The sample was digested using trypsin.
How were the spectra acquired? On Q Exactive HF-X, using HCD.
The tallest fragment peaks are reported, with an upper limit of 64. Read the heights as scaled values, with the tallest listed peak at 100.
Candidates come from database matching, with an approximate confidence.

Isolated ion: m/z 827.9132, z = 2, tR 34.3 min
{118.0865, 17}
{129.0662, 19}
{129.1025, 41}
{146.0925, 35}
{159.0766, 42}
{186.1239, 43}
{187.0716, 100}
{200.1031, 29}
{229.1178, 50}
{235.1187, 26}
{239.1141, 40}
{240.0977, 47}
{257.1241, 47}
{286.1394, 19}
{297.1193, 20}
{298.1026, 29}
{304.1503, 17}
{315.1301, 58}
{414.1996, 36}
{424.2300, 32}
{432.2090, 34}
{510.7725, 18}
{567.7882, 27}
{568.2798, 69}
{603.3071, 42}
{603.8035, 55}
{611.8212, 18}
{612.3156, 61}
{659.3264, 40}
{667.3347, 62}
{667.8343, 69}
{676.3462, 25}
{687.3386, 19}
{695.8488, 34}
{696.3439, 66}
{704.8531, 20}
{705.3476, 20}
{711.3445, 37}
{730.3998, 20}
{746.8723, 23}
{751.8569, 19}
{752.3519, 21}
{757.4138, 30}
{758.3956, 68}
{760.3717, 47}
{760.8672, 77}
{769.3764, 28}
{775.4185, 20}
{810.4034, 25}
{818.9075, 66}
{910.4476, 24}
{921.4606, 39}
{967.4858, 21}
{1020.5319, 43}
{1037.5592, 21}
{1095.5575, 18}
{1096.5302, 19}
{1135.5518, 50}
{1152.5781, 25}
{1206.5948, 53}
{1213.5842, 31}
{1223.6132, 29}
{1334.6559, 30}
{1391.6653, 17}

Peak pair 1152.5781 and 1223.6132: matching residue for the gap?
Observed 71.0351, residue mass 71.0371, matched to alanine (A).

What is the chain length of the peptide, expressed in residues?
15 residues.

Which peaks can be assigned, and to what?
118.0865 (y1) | 304.1503 (y3) | 432.2090 (y4) | 1213.5842 (y11) | 257.1241 (b2) | 676.3462 (b6) | 775.4185 (b7) | 1037.5592 (b9) | 1152.5781 (b10) | 1223.6132 (b11) | 612.3156 (b11++) | 704.8531 (b13++) | 769.3764 (b14++) | 229.1178 (y2-H2O) | 286.1394 (y3-H2O) | 414.1996 (y4-H2O) | 239.1141 (b2-H2O) | 240.0977 (b2-NH3) | 297.1193 (b3-NH3) | 424.2300 (b4-H2O) | 659.3264 (b6-NH3) | 757.4138 (b7-H2O) | 758.3956 (b7-NH3) | 921.4606 (b8-NH3) | 1020.5319 (b9-NH3) | 510.7725 (b9-NH3++) | 1135.5518 (b10-NH3) | 567.7882 (b10-H2O++) | 568.2798 (b10-NH3++) | 1206.5948 (b11-NH3) | 603.3071 (b11-H2O++) | 603.8035 (b11-NH3++) | 1334.6559 (b12-NH3) | 667.3347 (b12-H2O++) | 667.8343 (b12-NH3++) | 1391.6653 (b13-NH3) | 695.8488 (b13-H2O++) | 696.3439 (b13-NH3++) | 760.3717 (b14-H2O++) | 760.8672 (b14-NH3++) | 818.9075 (precursor-H2O++) | 159.0766 (internal-DA-CO) | 186.1239 (internal-GK) | 187.0716 (internal-DA) | 200.1031 (internal-AQ) | 235.1187 (internal-PH) | 315.1301 (internal-DAQ) | 711.3445 (internal-PHVYVD)

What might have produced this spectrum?
QQGKPHVYVDAQGEV
Posterior probability: 0.99

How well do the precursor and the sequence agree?
The calculated m/z comes out at 827.9128, for an error of +0.5 ppm.

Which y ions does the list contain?
y1, y3, y4 and y11.

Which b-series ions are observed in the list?
b2, b6, b7, b9, b10, b11, b13 and b14.

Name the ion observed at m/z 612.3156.
m/z 612.3156 is due to b11++, that is, the first 11 residues (QQGKPHVYVDA), charge 2+.